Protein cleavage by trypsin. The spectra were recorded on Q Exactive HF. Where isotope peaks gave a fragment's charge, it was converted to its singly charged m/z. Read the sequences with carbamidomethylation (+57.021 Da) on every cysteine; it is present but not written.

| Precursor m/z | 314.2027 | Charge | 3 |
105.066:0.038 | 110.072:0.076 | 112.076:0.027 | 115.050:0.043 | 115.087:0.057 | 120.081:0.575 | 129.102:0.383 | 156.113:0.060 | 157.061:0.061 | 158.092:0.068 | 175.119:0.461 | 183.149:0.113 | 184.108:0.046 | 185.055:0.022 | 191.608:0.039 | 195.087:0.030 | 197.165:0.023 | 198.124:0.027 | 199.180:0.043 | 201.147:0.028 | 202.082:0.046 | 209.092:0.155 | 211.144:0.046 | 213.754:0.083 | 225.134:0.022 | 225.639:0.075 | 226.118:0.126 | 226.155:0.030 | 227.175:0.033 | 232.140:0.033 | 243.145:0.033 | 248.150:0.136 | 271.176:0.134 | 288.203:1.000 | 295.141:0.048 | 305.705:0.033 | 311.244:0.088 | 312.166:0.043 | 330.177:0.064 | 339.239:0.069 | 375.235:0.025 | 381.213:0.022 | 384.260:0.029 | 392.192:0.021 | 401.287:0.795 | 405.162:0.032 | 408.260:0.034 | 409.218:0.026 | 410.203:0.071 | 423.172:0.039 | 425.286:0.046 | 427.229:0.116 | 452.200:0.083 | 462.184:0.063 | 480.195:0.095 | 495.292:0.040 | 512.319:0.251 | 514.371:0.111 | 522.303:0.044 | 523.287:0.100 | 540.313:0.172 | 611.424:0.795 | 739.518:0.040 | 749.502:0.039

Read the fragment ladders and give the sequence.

At charge 3+, a precursor m/z of 314.2027 gives a neutral mass of 939.586 Da.

y series, read from the C-terminus, starting from water plus a proton (19.018):
y1 175.119: +156.101 = R
y2 288.203: +113.084 = L/I
y3 401.287: +113.084 = L/I
y4 514.371: +113.084 = L/I
y5 611.424: +97.053 = P
y6 739.518: +128.094 = K
Going from the last y ion to the whole peptide (MH+): 201.08 = possibly N + S

The b-ion series, read from the N-terminus, with a start of 1.007 (one proton):
b2 202.082: +201.075 = possibly N + S
b3 330.177: +128.095 = K
b4 427.229: +97.052 = P
b5 540.313: +113.084 = L/I
Delta mass, final b ion to full peptide (MH+ minus water): 382.27 = a gap that this step does not resolve

That gives [201.075 Da]KPLLLR; these steps do not settle the rest. Each L may be isoleucine.

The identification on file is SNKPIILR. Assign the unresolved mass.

- SN: calculated 201.075, observed 201.075
Whole peptide: calculated 939.587 Da, measured 939.586.

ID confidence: 99%
Interpreted peaks: y1-NH3 = 158.092 | y1 = 175.119 | internal PI-CO = 183.149 | b2-NH3 = 185.055 | internal II-CO = 199.180 | y3 2+ = 201.147 | b2 = 202.082 | internal PI = 211.144 | internal KP = 226.155 | internal II = 227.175 | internal NK = 243.145 | y2-NH3 = 271.176 | y2 = 288.203 | b3-H2O = 312.166 | b3 = 330.177 | internal KPI = 339.239 | b7-NH3 2+ = 375.235 | y3-NH3 = 384.260 | y3 = 401.287 | b4-H2O = 409.218 | b4-NH3 = 410.203 | b4 = 427.229 | a5 = 512.319 | y4 = 514.371 | b5-H2O = 522.303 | b5-NH3 = 523.287 | b5 = 540.313 | y5 = 611.424 | y6 = 739.518